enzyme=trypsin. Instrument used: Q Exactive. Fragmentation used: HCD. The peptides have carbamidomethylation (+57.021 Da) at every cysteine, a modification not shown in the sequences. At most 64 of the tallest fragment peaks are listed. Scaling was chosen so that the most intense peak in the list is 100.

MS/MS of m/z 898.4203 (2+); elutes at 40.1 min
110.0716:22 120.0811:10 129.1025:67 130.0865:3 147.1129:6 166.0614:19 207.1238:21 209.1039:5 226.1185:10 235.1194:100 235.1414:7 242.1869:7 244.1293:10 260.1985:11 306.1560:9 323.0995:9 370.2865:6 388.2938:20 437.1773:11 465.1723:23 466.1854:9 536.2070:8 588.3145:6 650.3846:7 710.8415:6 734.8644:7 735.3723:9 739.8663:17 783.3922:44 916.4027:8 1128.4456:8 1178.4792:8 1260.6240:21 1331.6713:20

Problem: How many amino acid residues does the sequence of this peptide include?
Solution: It has 15 residues.

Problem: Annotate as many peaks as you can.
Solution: y1 = 147.11; y2 = 260.20; y3 = 388.29; y5 = 650.38; y10 = 1260.62; y11 = 1331.67; y12²⁺ = 734.86; y13²⁺ = 783.39; b4 = 465.17; b5 = 536.21; y1-H2O = 129.10; y1-NH3 = 130.09; y2-H2O = 242.19; b10-H2O = 1128.45; a4 = 437.18; internal-PHA = 306.16; internal-PHAC = 466.19; immonium H = 110.07; immonium F = 120.08; y12²⁺ isotope = 735.37

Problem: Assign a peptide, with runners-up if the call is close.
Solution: DDPHACYSTVFDKLK (99%)